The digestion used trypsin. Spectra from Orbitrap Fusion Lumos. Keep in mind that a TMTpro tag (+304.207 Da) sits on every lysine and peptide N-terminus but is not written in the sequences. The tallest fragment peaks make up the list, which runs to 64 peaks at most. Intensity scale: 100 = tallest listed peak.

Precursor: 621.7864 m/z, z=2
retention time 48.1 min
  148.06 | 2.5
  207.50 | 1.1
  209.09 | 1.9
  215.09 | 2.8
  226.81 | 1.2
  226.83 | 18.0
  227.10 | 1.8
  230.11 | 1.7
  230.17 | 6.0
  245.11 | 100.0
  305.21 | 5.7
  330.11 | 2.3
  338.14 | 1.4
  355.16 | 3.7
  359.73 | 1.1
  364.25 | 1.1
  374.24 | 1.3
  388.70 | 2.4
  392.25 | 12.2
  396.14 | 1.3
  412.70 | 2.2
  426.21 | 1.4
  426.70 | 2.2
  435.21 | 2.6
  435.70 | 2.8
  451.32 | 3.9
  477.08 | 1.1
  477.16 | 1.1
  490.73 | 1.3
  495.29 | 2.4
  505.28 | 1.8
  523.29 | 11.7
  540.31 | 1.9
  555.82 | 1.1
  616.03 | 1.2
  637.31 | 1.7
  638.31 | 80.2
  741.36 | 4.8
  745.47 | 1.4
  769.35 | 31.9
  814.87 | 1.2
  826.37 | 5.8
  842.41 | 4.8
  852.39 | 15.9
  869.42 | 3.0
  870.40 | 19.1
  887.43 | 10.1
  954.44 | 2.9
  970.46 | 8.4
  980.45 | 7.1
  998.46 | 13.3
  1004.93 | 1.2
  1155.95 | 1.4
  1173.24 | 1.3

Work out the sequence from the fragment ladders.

Precursor m/z 621.7864 at 2+ works out to 1241.558 Da neutral mass.

b ions read from the N-terminal end; the starting point is a proton (1.007):
b1 392.25: +391.24 = S with the terminal +304.21
b2 523.29: +131.04 = M
b3 638.31: +115.02 = D
b4 769.35: +131.04 = M
b5 870.40: +101.05 = T
b6 998.46: +128.06 = Q
Taking water and the last b ion from MH+ leaves 226.09 = a gap that could be E + P

Reading, N- to C-terminus: SMDMTQ[226.09] (unresolved stretches are given as masses).

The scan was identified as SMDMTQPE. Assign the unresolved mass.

PE weighs 226.095, for the gap of 226.09.
Total: 1241.559 Da calculated, 1241.558 Da from the precursor.

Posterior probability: 99%
Assigned peaks: {"y1": 148.06, "y2-H2O": 227.10, "int(TQ)": 230.11, "y2": 245.11, "cleaved tag": 305.21, "y3-H2O": 355.16, "a1": 364.25, "b1": 392.25, "a2": 495.29, "b2-H2O": 505.28, "b2": 523.29, "b3": 638.31, "a4": 741.36, "b4": 769.35, "a5": 842.41, "b5-H2O": 852.39, "b5": 870.40, "a6": 970.46, "b6-H2O": 980.45, "b6": 998.46}